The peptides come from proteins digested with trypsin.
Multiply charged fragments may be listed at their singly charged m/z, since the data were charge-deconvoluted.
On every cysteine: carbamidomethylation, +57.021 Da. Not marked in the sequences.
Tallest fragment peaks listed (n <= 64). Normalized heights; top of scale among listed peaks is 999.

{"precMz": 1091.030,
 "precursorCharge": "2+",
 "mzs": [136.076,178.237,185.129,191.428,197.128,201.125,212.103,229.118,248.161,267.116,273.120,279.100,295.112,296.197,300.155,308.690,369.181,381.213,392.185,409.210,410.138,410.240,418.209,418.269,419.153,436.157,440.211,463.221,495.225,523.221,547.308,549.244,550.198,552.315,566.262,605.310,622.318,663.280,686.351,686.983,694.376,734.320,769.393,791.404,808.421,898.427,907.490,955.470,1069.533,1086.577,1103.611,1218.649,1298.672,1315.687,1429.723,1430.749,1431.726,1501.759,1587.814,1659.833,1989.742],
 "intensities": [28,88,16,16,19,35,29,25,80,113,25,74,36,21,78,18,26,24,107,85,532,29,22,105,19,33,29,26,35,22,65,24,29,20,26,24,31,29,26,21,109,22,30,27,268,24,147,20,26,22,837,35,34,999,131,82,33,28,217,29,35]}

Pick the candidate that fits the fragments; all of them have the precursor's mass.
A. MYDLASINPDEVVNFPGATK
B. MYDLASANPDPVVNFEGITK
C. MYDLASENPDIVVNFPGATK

MYDLASANPDPVVNFEGITK, labeled B. Compare the matched b and y ions: 5 for A, 15 for B and 5 for C.

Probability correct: 0.99
Ion assignments: 1315.687 (y_12) | 1103.611 (y_10) | 410.138 (b_3) | 808.421 (y_7) | 1587.814 (y_15) | 907.490 (y_8) | 1429.723 (y_13) | 267.116 (a_2) | 694.376 (y_6) | 392.185 (internal-YDL) | 418.269 (y_4) | 409.210 (internal-PDPV) | 248.161 (y_2) | 300.155 (internal-DLA) | 279.100 (internal-YD) | 547.308 (y_5) | 295.112 (b_2) | 201.125 (internal-DL-CO) | 495.225 (a_4) | 1218.649 (y_11) | 1298.672 (y_12-NH3) | 622.318 (internal-PDPVVN) | 410.240 (internal-PVVN) | 663.280 (b_6-H2O) | 212.103 (internal-NP) | 136.076 (Imm-Y) | 791.404 (y_7-NH3) | 686.351 (internal-PVVNFE) | 463.221 (internal-YDLA) | 229.118 (internal-DL) | 273.120 (internal-SAN) | 734.320 (b_7-H2O) | 1086.577 (y_10-NH3) | 523.221 (b_4) | 296.197 (internal-PVV) | 552.315 (y_10^2) | 197.128 (internal-PV) | 185.129 (internal-LA)